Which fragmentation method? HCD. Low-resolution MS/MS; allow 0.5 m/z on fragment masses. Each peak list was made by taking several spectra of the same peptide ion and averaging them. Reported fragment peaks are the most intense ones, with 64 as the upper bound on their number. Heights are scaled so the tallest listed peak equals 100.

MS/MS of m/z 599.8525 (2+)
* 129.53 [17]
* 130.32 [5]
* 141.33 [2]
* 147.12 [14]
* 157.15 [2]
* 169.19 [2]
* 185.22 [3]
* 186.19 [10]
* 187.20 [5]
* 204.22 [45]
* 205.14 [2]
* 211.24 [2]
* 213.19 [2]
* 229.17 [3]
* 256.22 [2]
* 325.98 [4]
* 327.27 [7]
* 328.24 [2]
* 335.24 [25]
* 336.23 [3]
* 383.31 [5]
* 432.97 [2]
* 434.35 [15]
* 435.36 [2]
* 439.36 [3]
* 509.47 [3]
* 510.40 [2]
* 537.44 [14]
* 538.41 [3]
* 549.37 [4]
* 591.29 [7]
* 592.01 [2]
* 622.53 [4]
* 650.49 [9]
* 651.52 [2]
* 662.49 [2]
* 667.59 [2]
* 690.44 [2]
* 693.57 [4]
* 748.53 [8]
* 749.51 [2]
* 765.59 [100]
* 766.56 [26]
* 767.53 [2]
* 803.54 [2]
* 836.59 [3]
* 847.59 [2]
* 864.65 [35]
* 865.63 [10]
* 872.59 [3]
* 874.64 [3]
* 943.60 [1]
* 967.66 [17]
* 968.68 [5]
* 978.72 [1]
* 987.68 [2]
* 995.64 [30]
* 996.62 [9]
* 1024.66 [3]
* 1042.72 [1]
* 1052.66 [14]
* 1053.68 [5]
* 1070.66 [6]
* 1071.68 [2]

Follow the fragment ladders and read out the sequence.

Neutral mass 1197.690 Da (precursor m/z 599.8525, 2+).

y series | from C-terminus | start H2O + H+ (19.018):
y1 147.12: +128.10 = K/Q
y2 204.22: +57.10 = G
y3 335.24: +131.02 = M
y4 434.35: +99.11 = V
y5 549.37: +115.02 = D
y6 662.49: +113.12 = L/I
y8 872.59: +210.10 = possibly L/I + P
Step from the final y ion to the whole peptide (MH+): 326.11 = maybe Y + Y

For the b series, read from the N-terminus and start from a proton (1.007):
b2 256.22: +255.21 = possibly R + V
b3 327.27: +71.05 = A
b5 537.44: +210.17 = possibly L/I + P
b6 650.49: +113.05 = L/I
b7 765.59: +115.10 = D
b8 864.65: +99.06 = V
b9 995.64: +130.99 = M
b10 1052.66: +57.02 = G
Taking water and the last b ion from MH+ leaves 128.03 = K/Q

Together the steps give <gap 255.21>A<gap 210.17>LDVMG(K/Q), with each open stretch written as its mass. I and L are not distinguished.

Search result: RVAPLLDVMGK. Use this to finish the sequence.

255.21 Da is RV, whose residues add up to 255.170.
210.17 Da is PL, whose residues add up to 210.137.
Its calculated mass is 1197.690 Da, and the precursor gives 1197.690.

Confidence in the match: 0.99
Labelled peaks: 147.12 is y(1), 186.19 is y(2)-H2O, 204.22 is y(2), 256.22 is b(2), 327.27 is b(3), 335.24 is y(3), 434.35 is y(4), 435.36 is y(4) 13C, 509.47 is a(5), 537.44 is b(5), 538.41 is b(5) 13C, 549.37 is y(5), 622.53 is a(6), 650.49 is b(6), 651.52 is b(6) 13C, 662.49 is y(6), 748.53 is b(7)-NH3, 749.51 is b(7)-NH3 13C, 765.59 is b(7), 766.56 is b(7) 13C, 836.59 is a(8), 847.59 is b(8)-NH3, 864.65 is b(8), 865.63 is b(8) 13C, 872.59 is y(8), 967.66 is a(9), 995.64 is b(9), 996.62 is b(9) 13C, 1052.66 is b(10), 1053.68 is b(10) 13C